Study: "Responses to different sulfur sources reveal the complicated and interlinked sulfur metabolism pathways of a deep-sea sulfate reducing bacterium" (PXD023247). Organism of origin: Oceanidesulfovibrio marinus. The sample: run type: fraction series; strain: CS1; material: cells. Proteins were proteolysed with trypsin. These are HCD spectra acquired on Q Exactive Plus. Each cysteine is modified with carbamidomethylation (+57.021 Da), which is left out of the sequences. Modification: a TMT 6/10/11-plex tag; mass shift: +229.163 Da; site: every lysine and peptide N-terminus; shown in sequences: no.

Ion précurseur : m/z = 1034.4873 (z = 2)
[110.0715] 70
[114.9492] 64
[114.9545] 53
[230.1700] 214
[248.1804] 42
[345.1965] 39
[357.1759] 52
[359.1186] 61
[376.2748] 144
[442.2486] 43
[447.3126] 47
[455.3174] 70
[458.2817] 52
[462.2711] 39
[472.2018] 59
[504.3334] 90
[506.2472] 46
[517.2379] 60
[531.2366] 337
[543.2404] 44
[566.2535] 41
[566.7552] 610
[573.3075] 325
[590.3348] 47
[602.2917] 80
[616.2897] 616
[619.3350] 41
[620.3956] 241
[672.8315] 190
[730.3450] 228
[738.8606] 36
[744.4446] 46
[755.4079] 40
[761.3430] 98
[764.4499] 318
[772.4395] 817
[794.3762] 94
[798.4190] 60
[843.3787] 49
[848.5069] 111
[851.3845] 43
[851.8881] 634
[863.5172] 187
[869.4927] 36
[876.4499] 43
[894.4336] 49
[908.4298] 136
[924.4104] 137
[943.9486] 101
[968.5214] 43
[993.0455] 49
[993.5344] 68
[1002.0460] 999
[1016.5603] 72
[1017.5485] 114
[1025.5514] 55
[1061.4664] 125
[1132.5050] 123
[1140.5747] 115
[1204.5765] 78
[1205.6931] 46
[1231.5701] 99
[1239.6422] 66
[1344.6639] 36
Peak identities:
ion	m/z
b5	761.3430
b6	924.4104
b7	1061.4664
b8	1132.5050
b8++	566.7552
b9	1231.5701
b9++	616.2897
b10	1344.6639
b10++	672.8315
b11++	730.3450
b12++	794.3762
b13++	851.8881
b14++	908.4298
b15++	943.9486
b13-NH3++	843.3787
int(IDQ)	357.1759
int(DQD)	359.1186
int(IDQD)	472.2018
immonium H	110.0715
tag ion	230.1700
Putative peptide: ANCGEYHAVIDQDLAY, 99%
Formula: C87[13C]4H135N22[15N]O30S | Monoisotopic mass: 2066.9570 Da | Share of listed intensity explained: 41% | Bonds covered: 11 of 15 | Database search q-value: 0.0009 | Protein's organism: Oceanidesulfovibrio marinus | Neutral mass: 2066.960 Da | Order taken from the database: A1-E5